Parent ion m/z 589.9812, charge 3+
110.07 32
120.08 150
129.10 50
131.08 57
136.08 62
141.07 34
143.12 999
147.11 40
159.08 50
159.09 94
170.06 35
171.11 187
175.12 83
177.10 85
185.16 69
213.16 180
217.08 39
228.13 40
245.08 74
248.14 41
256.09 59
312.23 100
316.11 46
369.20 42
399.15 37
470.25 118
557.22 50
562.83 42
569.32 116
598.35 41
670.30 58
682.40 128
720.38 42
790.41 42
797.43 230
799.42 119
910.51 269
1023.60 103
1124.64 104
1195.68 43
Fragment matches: 175.12 y1 +R | 369.20 y2 +H(cam) | 470.25 y3 +T | 569.32 y4 +V | 682.40 y5 +I | 797.43 y6 +D | 910.51 y7 +I | 1023.60 y8 +I | 1124.64 y9 +T | 562.83 y9++ | 1195.68 y10 +A | 598.35 y10++ | 720.38 y12++ +DE | 799.42 y14++ +GT | 171.11 b2 +GI | 228.13 b3 +G | 790.41 y14-H2O++ | 143.12 a2 | 131.08 internal GT-CO | 141.07 internal GT-H2O | 159.08 internal GT | 185.16 internal IV-CO | 213.16 internal IV | 217.08 internal TD | 245.08 internal DE | 316.11 internal DEA | 110.07 imm H
ID: GIGTDEATIIDIVTH(cam)R (high, 90%)
PTMs: carbamidomethylation on H15 | Elemental formula: C75H126N22O27 | Monoisotopic mass: 1766.9163 Da | Mass error: +3.1 ppm | Explained intensity: 79% | Precursor neutral mass: 1766.922 Da

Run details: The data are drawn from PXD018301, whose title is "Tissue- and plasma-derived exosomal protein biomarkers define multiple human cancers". Species listed for the study: Homo sapiens and Mus musculus. Recorded for this sample: strain: 4T1 (breast cancer cell line); material: exosomes from cell culture supernatant; extract: sequential ultracentrifugation, tryptic digest. Protein digestion was performed with trypsin. Fragmented using HCD.